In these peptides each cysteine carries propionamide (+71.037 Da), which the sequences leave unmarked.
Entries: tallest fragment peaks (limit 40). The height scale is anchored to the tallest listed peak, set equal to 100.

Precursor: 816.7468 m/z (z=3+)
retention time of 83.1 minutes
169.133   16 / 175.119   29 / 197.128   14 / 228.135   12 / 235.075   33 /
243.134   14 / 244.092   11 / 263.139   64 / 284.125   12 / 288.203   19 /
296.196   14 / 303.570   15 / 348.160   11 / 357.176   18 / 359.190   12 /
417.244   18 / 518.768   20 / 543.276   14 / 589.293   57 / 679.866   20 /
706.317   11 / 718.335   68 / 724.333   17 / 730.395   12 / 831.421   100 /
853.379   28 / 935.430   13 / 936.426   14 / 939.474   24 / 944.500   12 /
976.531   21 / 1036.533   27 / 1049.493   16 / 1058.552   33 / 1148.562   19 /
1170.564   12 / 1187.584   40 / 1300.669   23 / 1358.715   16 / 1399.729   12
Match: SM[+15.9949]ITAGFEPVVIENILEGDELR, probability 0.99
Modified residues: oxidation on M2
Share of listed intensity explained: 70%
Cleavages seen: 15 of 21
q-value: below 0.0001
Neutral mass: 2447.219 Da
Order not shown by the fragments: S1-M2, T4-F7, P9-V10, G18-D19
Fragment annotation: 175.119 = y1, 288.203 = y2, 417.244 = y3, 589.293 = y5, 718.335 = y6, 831.421 = y7, 944.500 = y8, 1058.552 = y9, 1187.584 = y10, 1300.669 = y11, 1399.729 = y12, 235.075 = b2, 348.160 = b3, 724.333 = b7, 853.379 = b8, 1049.493 = b10, 1148.562 = b11, 1170.564 = y10-NH3, 706.317 = b7-H2O, 169.133 = PV-CO internal, 197.128 = PV internal, 228.135 = NI internal, 243.134 = IE internal, 244.092 = EN internal, 296.196 = PVV internal, 357.176 = IEN internal

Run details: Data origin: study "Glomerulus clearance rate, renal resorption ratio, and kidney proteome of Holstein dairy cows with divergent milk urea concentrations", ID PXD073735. The sample was obtained from Bos taurus. The sample: strain: German Holstein; material: kidney cortex and medulla; medium: total mixed ration, 15% crude protein. Protease for the digest: trypsin. MS/MS acquired on Q Exactive HF.